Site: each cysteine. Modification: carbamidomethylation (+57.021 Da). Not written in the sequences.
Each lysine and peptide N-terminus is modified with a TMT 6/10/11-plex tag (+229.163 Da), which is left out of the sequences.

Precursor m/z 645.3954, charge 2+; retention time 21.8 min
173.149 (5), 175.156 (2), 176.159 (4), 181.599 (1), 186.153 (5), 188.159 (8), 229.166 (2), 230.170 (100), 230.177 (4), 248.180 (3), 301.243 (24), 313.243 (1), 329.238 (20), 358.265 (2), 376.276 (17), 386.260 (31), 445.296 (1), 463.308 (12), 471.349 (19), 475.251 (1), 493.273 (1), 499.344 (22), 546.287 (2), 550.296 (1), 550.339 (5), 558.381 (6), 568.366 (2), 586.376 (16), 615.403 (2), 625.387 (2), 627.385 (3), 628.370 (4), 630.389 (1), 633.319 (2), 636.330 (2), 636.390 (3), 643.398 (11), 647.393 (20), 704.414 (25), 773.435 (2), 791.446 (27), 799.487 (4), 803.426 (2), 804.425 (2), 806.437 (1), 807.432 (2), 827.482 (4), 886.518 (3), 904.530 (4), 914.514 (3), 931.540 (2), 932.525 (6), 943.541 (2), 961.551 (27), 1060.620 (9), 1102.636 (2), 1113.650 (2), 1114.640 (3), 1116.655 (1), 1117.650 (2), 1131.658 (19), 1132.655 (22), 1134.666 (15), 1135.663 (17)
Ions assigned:
ion	m/z
y1 +K	376.276
y2 +S	463.308
y3 +S	550.339
y4 +P	647.393
y5 +G	704.414
y6 +S	791.446
y7 +L	904.530
y8 +G	961.551
b1 +V	329.238
b2 +G	386.260
b3 +L	499.344
b4 +S	586.376
b5 +G	643.398
b7 +PS	827.482
b8 +S	914.514
y2-H2O	445.296
y6-H2O	773.435
y7-H2O	886.518
y8-H2O	943.541
b4-H2O	568.366
b5-H2O	625.387
a1	301.243
a2	358.265
a3	471.349
a4	558.381
a5	615.403
a7	799.487
p-H2O++	636.390
tag ion	230.170
Best hit: VGLSGPSSK (0.99)
Molecular formula: C51[13C]8H102N12[15N]2O17 | Mass error: +0.5 ppm | Cleavages seen: 8 of 8 | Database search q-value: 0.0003 | Protein match: Host cell factor 1 (Hcfc1, D3ZN95) | Position in protein: 1217-1225 | Measured neutral mass: 1288.776 Da | Order taken from the database: none

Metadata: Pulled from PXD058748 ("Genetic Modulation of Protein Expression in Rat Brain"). The specimen is from Rattus norvegicus. Sample details: material: whole brain. Protease: trypsin. Instrument: Orbitrap Fusion, HCD.